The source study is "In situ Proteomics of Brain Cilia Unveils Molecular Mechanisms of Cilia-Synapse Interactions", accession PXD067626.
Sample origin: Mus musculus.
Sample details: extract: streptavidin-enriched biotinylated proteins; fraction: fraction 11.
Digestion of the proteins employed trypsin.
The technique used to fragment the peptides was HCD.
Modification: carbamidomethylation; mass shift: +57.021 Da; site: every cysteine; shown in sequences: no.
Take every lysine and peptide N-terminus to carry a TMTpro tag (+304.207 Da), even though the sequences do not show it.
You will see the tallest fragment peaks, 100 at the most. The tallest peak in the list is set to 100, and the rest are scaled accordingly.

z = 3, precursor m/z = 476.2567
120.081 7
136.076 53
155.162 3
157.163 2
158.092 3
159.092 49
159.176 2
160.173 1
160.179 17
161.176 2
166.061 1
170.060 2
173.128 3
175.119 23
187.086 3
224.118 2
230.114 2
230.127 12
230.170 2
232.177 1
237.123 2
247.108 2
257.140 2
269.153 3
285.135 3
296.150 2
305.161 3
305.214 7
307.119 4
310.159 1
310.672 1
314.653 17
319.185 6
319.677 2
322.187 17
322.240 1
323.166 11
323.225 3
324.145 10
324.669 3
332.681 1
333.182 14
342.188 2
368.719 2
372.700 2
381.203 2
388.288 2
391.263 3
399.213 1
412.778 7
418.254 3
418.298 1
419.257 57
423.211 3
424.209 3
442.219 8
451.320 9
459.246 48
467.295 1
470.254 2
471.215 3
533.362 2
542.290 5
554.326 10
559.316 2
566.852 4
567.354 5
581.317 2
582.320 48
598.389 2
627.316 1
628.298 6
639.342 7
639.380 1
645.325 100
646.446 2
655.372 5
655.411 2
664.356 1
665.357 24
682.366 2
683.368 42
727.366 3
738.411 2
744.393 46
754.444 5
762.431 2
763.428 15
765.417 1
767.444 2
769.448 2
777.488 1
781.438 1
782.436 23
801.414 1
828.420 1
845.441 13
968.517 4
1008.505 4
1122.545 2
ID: NYTVWHFR, very strong, 99%
Modified residues: only the fixed ones
Elemental formula: C62[13C]7H96N16[15N]2O15
Theoretical neutral mass: 1425.7478 Da
Backbone bonds with an ion: 7 of 7
Protein match: Protein farnesyltransferase/geranylgeranyltransferase type-1 subunit alpha (Fnta, Q61239)
Location: 130-137
Protein's organism: Mus musculus
Observed mass: 1425.748 Da
Stretches of unproven order: none
Explained peaks:
- 120.08: imm. F
- 136.08: imm. Y
- 158.09: y1-NH3
- 159.09: imm. W
- 175.12: y1
- 230.13: y3++
- 257.14: HF-CO internal
- 285.14: HF internal
- 296.15: WH-CO internal
- 305.16: y2-NH3
- 305.21: whole tag
- 314.65: y4-NH3++
- 322.19: y2
- 323.17: y4++
- 324.15: WH internal
- 372.70: y5++
- 391.26: a1
- 419.26: b1
- 423.21: VWH internal
- 442.22: y3-NH3
- 459.25: y3
- 470.25: precursor-H2O+++
- 471.22: WHF internal
- 554.33: a2
- 582.32: b2
- 627.32: y4-H2O
- 628.30: y4-NH3
- 645.33: y4
- 655.37: a3
- 665.36: b3-H2O
- 683.37: b3
- 727.37: y5-NH3
- 744.39: y5
- 754.44: a4
- 765.42: b4-NH3
- 782.44: b4
- 828.42: y6-NH3
- 845.44: y6
- 968.52: b5
- 1008.51: y7